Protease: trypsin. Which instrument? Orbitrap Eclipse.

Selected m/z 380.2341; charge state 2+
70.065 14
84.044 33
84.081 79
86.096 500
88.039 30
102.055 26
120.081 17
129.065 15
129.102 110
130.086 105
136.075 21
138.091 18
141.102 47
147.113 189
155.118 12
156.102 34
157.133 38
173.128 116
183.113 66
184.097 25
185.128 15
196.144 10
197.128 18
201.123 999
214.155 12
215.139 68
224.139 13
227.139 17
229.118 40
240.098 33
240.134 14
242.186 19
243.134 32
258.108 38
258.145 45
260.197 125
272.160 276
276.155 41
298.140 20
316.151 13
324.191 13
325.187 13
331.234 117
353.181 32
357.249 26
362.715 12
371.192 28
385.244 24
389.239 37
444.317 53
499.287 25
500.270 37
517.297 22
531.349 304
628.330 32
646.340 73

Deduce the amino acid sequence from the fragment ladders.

The precursor sits at m/z 380.2341 with charge 2+, so the neutral mass is 758.454 Da.

From a start of water plus a proton (19.018), the y ions read from the C-terminal end:
y1 147.113: +128.095 = K
y2 260.197: +113.084 = L/I
y3 331.234: +71.037 = A
y4 444.317: +113.083 = L/I
y5 531.349: +87.032 = S
From the last y ion to the whole peptide (MH+): 228.11 = maybe D + L/I, or E + V, or M + P; order not shown

Starting from a proton (1.007), the b series reads from the N-terminus:
b2 229.118: +228.111 = maybe D + L/I, or E + V, or M + P; order not shown
b3 316.151: +87.033 = S
b5 500.270: +184.119 = maybe A + L/I; order not shown
(MH+ - H2O) less the final b ion: 241.18 = maybe K + L/I; order not shown

So far the sequence reads <gap 228.111>SLALK, with masses in place of the unread parts. L = Leu or Ile.

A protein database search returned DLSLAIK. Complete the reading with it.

The gap of 228.111 is DL, calculated 228.111.
Whole peptide: calculated 758.454 Da, measured 758.454.

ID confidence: confident, 98%
Fragment matches:
mz,ion
84.081,imm K-NH3
86.096,imm L/I
88.039,a1
129.102,y1-H2O
130.086,y1-NH3
147.113,y1
157.133,LA-CO internal
185.128,LA internal
201.123,a2
229.118,b2
242.186,y2-H2O
260.197,y2
272.160,SLA internal
298.140,b3-H2O
316.151,b3
331.234,y3
385.244,LSLA internal
444.317,y4
500.270,b5
531.349,y5